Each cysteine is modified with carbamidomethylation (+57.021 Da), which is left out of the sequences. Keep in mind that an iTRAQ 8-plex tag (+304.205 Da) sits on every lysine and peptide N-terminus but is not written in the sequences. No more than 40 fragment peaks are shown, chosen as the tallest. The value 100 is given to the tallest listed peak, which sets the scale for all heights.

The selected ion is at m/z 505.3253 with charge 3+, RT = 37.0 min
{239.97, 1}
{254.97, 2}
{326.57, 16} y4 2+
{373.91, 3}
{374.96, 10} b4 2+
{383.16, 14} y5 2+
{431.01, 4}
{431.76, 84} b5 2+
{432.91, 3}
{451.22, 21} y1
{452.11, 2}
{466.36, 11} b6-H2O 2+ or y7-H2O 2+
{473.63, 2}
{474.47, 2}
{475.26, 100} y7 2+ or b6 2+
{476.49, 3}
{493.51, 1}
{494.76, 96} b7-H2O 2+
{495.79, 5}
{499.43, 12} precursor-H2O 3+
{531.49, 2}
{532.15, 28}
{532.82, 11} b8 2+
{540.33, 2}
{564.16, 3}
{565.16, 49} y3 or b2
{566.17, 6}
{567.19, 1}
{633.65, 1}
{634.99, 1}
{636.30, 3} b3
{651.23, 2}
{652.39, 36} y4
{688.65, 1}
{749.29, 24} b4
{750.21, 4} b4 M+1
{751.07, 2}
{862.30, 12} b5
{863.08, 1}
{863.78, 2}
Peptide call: FIALISGGK
Assignment confidence: confident
Modified residues: only the fixed ones | Formula: C57[13C]14H120N16[15N]2O17 | Error: +3.4 ppm | Share of listed intensity explained: 86% | Bonds covered: 4 of 8 | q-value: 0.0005 | From protein: Diphthine--ammonia ligase (DPH6, Q12429) | Protein's organism: Saccharomyces cerevisiae

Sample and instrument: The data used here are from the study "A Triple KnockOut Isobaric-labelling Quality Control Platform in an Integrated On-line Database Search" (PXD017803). Species sampled: Saccharomyces cerevisiae. The study presents a quality control platform for isobaric-tag (TMTpro) quantification built on a Triple Knock-Out yeast digest standard, in which knockout channels reveal ratio compression from ion interference. Labelled standard digests are acquired with different acquisition methods to compare interference and instrument performance. For digestion, trypsin was used. Note that fragmentation was by CID. Fragments were measured at unit resolution, so match them within 0.5 m/z.